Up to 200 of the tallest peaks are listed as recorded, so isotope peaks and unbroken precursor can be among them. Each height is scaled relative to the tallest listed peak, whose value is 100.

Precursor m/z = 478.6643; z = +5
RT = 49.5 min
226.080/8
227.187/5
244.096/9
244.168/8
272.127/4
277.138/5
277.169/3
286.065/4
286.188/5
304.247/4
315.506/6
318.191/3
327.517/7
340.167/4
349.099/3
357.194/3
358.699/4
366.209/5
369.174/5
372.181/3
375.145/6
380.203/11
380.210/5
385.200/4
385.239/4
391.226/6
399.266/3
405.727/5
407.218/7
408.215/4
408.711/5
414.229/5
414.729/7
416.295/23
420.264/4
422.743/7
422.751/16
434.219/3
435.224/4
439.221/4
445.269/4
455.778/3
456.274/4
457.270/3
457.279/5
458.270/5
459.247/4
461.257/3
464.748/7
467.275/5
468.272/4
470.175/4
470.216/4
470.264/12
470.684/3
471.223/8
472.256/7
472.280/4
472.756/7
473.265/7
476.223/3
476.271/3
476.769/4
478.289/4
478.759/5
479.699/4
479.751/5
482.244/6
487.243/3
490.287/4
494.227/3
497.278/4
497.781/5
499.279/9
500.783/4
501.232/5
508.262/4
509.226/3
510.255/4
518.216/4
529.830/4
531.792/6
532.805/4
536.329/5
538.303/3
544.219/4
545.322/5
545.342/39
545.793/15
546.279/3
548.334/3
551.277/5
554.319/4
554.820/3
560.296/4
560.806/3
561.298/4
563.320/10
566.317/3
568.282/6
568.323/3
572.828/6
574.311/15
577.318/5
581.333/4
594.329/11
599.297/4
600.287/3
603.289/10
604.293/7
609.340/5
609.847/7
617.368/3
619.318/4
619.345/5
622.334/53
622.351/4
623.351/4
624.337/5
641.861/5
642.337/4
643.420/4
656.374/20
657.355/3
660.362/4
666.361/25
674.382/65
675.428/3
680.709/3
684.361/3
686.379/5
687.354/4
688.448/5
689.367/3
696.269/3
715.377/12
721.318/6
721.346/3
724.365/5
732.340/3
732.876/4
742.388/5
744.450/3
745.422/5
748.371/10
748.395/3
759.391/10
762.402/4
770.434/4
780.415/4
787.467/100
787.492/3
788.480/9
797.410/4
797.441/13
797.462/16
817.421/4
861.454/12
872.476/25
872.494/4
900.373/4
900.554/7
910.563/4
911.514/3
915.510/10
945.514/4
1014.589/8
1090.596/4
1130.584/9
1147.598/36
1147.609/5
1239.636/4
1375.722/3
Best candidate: KGEGIHHLAFGVENILEEIKR, probability 99%
Modified residues: none | Monoisotopic mass: 2388.2914 Da | Bond coverage: 13 of 20 | Protein: Methylmalonyl-CoA epimerase (mce, A0A3M7LE78) | Protein positions: 70-90
Ion assignments:
- 416.295: y3
- 545.342: y4
- 674.382: y5
- 787.467: y6
- 900.554: y7
- 1014.589: y8
- 372.181: b4
- 622.334: b6
- 759.391: b7
- 380.203: b7²⁺
- 872.476: b8
- 472.256: b9²⁺
- 1090.596: b10
- 545.793: b10²⁺
- 1147.598: b11
- 574.311: b11²⁺
- 1375.722: b13
- 459.247: b13³⁺
- 286.188: y2-NH3
- 399.266: y3-NH3
- 656.374: y5-H2O
- 657.355: y5-NH3
- 770.434: y6-NH3
- 385.239: y6-H2O²⁺
- 499.279: y8-NH3²⁺
- 563.320: y9-H2O²⁺
- 641.861: y11-NH3²⁺
- 715.377: y12-NH3²⁺
- 1130.584: b11-NH3
- 470.264: ENIL internal
- 472.756: b9²⁺ iso1

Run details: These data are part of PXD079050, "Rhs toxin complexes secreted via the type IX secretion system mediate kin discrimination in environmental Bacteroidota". Organism: Chryseobacterium nematophagum. Sample details: material: culture supernatant (secreted proteins); time: overnight culture; extract: TCA precipitation. The sample was digested using trypsin. Instrument | timsTOF HT.